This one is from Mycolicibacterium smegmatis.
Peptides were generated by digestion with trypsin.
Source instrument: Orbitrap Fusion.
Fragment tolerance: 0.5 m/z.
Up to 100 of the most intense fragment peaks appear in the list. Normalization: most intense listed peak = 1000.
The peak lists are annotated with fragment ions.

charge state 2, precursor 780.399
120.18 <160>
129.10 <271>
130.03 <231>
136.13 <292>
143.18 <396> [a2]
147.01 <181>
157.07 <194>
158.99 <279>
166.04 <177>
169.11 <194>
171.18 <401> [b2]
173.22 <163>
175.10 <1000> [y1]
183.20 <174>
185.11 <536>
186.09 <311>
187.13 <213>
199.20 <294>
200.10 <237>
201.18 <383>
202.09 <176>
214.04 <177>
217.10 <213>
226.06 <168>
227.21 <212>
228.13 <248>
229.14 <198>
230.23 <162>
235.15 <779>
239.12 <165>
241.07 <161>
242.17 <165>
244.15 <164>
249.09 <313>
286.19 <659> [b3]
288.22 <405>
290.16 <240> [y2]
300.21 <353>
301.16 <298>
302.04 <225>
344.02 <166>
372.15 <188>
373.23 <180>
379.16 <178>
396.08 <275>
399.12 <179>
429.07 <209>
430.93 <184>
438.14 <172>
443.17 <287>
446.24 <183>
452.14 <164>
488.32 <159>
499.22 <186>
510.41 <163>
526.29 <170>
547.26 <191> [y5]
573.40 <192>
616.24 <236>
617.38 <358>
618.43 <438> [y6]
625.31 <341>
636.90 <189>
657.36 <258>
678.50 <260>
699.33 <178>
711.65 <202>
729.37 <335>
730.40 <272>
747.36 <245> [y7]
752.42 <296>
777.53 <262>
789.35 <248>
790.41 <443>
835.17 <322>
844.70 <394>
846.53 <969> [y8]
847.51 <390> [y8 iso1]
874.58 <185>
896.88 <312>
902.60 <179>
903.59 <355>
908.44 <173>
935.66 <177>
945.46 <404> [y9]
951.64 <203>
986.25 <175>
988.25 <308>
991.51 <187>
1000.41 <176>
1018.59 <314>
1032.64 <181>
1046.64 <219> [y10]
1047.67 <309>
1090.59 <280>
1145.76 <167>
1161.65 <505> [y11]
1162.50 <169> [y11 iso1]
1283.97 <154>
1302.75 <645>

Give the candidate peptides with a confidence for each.
AVDLDTVVEASGIDR (confident)

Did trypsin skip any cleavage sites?
Zero.

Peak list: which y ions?
y1, y2, y5, y6, y7, y8, y9, y10 and y11.

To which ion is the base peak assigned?
The ion at m/z 175.10 is y1, corresponding to the last residue (R), charge 1+.